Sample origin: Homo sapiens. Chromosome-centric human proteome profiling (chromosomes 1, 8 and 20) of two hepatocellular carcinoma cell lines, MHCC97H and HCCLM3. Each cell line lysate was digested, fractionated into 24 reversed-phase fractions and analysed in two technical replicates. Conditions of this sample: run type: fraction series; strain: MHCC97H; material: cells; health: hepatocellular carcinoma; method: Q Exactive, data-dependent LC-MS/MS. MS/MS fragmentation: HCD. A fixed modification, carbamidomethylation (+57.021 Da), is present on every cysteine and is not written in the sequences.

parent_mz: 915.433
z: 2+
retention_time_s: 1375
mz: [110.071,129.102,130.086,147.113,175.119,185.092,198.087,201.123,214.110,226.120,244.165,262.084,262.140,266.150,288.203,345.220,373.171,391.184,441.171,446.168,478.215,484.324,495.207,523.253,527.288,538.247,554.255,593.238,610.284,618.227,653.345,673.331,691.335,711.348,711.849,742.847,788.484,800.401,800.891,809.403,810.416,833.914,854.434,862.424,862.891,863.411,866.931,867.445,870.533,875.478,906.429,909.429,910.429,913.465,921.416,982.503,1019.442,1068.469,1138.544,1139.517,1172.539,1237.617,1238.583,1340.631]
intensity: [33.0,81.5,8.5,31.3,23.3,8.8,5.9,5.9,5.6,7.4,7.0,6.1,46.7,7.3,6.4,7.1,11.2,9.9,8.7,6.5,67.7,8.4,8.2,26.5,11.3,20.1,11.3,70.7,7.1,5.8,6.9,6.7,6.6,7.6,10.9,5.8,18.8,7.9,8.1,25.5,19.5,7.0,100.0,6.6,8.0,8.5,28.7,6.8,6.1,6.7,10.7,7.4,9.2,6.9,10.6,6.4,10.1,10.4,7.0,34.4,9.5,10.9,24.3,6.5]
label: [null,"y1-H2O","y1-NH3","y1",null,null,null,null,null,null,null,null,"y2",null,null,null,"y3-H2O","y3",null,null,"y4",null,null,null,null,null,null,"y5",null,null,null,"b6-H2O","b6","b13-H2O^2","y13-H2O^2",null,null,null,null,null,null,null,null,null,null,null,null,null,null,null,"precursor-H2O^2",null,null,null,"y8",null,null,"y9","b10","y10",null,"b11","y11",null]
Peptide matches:
1. KTCTTVAFTQVN(deam)SEDK, 99%
Bond coverage: 10 of 15 | From protein: Large ribosomal subunit protein eL8 (RPL7A, P62424) | Species: Homo sapiens